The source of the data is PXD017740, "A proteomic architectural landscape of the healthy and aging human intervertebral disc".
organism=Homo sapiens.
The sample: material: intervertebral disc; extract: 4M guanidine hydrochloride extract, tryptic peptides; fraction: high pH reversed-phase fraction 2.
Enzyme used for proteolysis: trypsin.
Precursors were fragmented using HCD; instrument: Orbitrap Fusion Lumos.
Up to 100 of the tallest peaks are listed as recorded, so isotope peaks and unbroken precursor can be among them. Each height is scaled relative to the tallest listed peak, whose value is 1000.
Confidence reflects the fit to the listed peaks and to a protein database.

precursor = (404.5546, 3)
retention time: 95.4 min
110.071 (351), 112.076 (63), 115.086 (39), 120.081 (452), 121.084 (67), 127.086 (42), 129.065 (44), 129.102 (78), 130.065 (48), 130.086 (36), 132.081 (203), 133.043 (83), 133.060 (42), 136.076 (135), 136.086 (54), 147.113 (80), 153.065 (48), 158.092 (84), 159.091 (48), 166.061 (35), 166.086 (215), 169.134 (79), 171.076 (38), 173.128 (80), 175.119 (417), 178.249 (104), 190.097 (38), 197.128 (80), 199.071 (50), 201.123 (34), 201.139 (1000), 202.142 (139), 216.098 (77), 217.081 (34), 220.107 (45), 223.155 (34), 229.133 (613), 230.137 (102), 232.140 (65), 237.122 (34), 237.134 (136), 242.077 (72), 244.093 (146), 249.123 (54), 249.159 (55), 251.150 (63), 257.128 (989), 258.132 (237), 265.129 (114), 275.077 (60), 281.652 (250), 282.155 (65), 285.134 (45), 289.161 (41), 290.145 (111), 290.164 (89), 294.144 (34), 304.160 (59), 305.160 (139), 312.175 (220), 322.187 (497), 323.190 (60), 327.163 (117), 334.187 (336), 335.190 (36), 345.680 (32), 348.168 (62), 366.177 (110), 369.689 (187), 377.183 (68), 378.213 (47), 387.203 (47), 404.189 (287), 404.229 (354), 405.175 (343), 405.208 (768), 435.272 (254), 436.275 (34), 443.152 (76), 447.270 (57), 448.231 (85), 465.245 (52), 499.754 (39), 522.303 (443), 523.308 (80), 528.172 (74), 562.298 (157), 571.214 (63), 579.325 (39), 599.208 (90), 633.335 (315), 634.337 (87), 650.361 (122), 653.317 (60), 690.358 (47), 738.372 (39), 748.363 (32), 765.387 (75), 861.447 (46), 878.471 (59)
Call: PVHLDQSIFR
Assignment confidence: 99%
Mass error: -3.2 ppm; Share of listed intensity explained: 35%; Backbone bonds with an ion: 8 of 9; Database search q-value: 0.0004; Protein's organism: Homo sapiens; Measured neutral mass: 1210.642 Da; Order taken from the database: P1-V2
What each peak is: 110.07 (Imm-H), 120.08 (Imm-F), 121.08 (Imm-F isotope), 158.09 (y(1)-NH3), 169.13 (a(2)), 175.12 (y(1)), 197.13 (b(2)), 281.65 (b(5)++), 282.16 (b(5)++ isotope), 305.16 (y(2)-NH3), 322.19 (y(2)), 323.19 (y(2) isotope), 334.19 (b(3)), 335.19 (b(3) isotope), 345.68 (b(6)++), 366.18 (HLD internal), 435.27 (y(3)), 436.28 (y(3) isotope), 447.27 (b(4)), 465.25 (VHLD internal), 499.75 (y(8)-NH3++), 522.30 (y(4)), 523.31 (y(4) isotope), 562.30 (b(5)), 633.34 (y(5)-NH3), 634.34 (y(5)-NH3 isotope), 650.36 (y(5)), 690.36 (b(6)), 748.36 (y(6)-NH3), 765.39 (y(6)), 861.45 (y(7)-NH3), 878.47 (y(7))